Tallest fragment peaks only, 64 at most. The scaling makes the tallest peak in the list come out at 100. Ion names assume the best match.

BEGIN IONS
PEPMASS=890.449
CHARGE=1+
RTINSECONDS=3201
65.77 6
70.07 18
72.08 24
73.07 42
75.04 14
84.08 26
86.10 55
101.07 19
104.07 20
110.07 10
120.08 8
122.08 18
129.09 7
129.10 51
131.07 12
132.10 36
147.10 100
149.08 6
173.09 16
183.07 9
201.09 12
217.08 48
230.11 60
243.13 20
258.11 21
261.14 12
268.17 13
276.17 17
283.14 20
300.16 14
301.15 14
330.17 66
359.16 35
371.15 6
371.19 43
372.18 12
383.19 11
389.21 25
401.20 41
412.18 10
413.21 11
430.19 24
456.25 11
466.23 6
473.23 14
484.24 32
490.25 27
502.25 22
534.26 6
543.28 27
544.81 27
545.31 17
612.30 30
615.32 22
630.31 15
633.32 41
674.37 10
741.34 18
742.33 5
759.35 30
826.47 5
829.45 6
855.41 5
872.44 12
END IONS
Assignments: 132.10 -> y1 | 261.14 -> y2 | 389.21 -> y3 | 490.25 -> y4 | 674.37 -> y6 | 217.08 -> b2 | 330.17 -> b3 | 401.20 -> b4 | 502.25 -> b5 | 630.31 -> b6 | 759.35 -> b7 | 243.13 -> y2-H2O | 371.19 -> y3-H2O | 473.23 -> y4-NH3 | 543.28 -> y5-H2O | 383.19 -> b4-H2O | 484.24 -> b5-H2O | 612.30 -> b6-H2O | 741.34 -> b7-H2O | 742.33 -> b7-NH3 | 872.44 -> parent-H2O | 283.14 -> int(ATQ-H2O) | 301.15 -> int(ATQ) | 359.16 -> int(TQE) | 430.19 -> int(ATQE) | 86.10 -> imm. L/I | 101.07 -> imm. Q
Top candidate: SEIATQEL
Estimated confidence: 99%
Lower-ranked matches: none found
Mods: none | Theoretical neutral mass: 889.4393 Da | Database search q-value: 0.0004 | Protein match: Microtubule-actin cross-linking factor 1, isoforms 1/2/3/4/5 (MACF1, Q9UPN3) | Location: 3232-3239 | Species: Homo sapiens | Residues whose order the peaks leave open: S1-E2

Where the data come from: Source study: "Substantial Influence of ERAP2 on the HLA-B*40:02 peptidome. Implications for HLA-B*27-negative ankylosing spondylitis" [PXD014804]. This one is from Homo sapiens. Experimental condition: strain: HMy2.C1R transfected with HLA-B*40:02; material: B lymphoblastoid cells; extract: HLA class I-bound peptides (W6/32 immunoaffinity, acid elution). The analysis was done without digesting the sample with a protease. Acquisition: HCD on Q Exactive.